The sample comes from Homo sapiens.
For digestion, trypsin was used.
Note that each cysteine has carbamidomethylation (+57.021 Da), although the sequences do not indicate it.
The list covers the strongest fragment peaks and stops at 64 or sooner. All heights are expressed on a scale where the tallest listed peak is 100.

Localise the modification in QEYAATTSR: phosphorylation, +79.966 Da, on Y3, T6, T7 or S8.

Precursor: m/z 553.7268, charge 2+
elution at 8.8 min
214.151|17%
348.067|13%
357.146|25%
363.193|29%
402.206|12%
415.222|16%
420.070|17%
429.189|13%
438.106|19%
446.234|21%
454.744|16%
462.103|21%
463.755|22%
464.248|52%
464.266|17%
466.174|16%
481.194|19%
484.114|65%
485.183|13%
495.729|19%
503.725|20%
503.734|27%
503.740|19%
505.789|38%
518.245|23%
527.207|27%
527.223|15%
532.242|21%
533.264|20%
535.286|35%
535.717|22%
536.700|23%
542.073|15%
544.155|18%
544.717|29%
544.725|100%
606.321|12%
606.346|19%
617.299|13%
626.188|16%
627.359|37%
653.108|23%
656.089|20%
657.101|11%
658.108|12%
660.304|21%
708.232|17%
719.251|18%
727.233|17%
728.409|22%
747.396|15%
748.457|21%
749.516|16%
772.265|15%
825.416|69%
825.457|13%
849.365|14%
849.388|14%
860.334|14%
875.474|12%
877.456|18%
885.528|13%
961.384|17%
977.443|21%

The modification sits at Y3, so the peptide is QEY[Phospho]AATTSR. Checked against y4 at 464.248, y5 at 535.286 and y6 at 606.321: Y3 fits, no fit for T6. What is seen for y4 at 464.248, y5 at 535.286 and y6 at 606.321 fits Y3 and does not fit T7. The ions y4 at 464.248, y5 at 535.286 and y6 at 606.321 fit Y3 and not S8.

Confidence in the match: secure, 99%
Annotation:
  446.234 y4-H2O
  464.248 y4
  481.194 y8-NH3++
  484.114 b3-NH3
  535.286 y5
  544.725 prec-H2O++
  606.321 y6
  626.188 b5-NH3
  727.233 b6-NH3